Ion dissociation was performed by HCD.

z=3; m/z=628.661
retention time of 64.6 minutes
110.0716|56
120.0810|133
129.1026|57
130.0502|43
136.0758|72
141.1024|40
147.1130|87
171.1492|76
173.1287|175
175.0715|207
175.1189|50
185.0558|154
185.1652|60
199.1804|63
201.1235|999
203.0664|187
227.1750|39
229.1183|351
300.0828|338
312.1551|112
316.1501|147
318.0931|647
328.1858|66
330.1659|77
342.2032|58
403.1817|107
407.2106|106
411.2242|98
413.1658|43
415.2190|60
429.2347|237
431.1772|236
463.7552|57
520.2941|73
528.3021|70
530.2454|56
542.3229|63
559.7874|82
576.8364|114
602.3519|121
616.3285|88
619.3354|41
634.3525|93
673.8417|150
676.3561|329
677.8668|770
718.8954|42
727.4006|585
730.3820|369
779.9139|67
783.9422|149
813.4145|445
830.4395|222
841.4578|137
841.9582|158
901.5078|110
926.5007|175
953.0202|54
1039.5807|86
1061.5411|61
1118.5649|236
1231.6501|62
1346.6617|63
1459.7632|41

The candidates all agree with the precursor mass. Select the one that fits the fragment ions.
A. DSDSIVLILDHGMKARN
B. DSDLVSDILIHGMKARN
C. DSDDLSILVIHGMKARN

DSDLVSDILIHGMKARN, listed as B.

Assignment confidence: confident, 99%
Ions assigned:
imm. H	110.07
a2	175.07
b2-H2O	185.06
int(IL-CO)	199.18
int(DL-CO)	201.12
b2	203.07
int(IL)	227.18
int(DL)	229.12
b3-H2O	300.08
int(SDL)	316.15
b3	318.09
int(DLV)	328.19
y6-NH3++	330.17
int(DIL)	342.20
a4	403.18
y7++	407.21
b4-H2O	413.17
int(SDLV)	415.22
int(SDIL)	429.23
b4	431.18
y8++	463.76
y9++	520.29
b5	530.25
y10++	576.84
y5	619.34
y11++	634.35
y6	676.36
y12++	677.87
y13++	727.40
y14++	783.94
y7	813.41
y15++	841.46
y15++ isotope	841.96
y8	926.50
y9	1039.58